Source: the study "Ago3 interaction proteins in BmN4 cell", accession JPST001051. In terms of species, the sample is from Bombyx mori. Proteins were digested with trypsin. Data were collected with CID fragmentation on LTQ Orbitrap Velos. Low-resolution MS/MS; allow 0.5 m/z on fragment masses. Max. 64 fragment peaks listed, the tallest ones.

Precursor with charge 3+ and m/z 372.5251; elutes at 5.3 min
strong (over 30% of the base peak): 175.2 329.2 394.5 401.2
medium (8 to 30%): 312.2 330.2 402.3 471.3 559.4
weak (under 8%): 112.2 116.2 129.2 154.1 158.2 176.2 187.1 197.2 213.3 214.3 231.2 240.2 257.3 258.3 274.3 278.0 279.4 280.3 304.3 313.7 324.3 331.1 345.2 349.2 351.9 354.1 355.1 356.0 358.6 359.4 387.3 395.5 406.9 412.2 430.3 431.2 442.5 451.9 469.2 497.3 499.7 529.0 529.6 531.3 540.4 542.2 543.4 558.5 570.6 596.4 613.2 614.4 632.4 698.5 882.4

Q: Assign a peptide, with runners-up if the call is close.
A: RGDTERPER (almost certain, 99%)

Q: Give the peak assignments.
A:
175.2 y1
304.3 y2
401.2 y3
279.4 y4^2+
394.5 y6^2+
451.9 y7^2+
329.2 b3
430.3 b4
559.4 b5
406.9 b7^2+
158.2 y1-17
540.4 y4-17
197.2 b2-17
312.2 b3-17
412.2 b4-18
129.2 a1
471.3 b8^2+ or y8-18^2+
402.3 y3 13C

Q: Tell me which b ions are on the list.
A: b3, b4, b5 and b7.

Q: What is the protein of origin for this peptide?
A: UBA domain-containing protein (A0A8R2R5I2), residues 142 to 150 (shared; other genes: 9).

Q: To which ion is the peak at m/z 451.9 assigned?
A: You are looking at y7^2+ at m/z 451.9, which corresponds to the last 7 residues (DTERPER), charge 2+.